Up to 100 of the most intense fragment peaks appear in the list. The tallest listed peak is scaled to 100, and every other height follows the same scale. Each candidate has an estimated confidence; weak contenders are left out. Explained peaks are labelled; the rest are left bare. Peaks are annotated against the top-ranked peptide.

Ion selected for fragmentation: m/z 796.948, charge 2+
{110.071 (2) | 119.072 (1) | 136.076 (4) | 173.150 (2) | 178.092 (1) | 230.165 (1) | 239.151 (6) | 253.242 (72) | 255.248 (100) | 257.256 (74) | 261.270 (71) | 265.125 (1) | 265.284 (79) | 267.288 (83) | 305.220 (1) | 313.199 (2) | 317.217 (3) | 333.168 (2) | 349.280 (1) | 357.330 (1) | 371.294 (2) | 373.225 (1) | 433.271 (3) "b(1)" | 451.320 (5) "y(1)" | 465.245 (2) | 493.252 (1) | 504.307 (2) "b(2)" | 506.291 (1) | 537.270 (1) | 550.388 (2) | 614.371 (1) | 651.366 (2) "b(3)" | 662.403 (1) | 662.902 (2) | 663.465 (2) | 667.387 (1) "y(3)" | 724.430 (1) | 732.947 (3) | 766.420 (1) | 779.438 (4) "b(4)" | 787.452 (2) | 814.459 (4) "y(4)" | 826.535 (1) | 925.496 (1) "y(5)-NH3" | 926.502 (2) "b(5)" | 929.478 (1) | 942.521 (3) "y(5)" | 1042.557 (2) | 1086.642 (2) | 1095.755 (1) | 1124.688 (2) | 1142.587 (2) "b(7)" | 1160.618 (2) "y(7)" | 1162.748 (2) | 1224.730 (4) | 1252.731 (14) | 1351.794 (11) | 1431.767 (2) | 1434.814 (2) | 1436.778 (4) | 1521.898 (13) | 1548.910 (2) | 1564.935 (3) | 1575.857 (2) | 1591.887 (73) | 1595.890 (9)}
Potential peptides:
#1 (tmtpro)-QAFQFTDK(tmtpro) | 0.70

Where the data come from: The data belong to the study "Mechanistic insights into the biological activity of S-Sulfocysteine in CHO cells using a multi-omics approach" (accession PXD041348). Organism(s): Cricetulus griseus. The sample: run type: fraction series; strain: CHO-K1 GS; material: cells; extract: tryptic peptides, high pH reversed-phase fraction; fraction: fraction 3. Protein digestion was performed with trypsin. Instrument for these spectra: timsTOF Pro.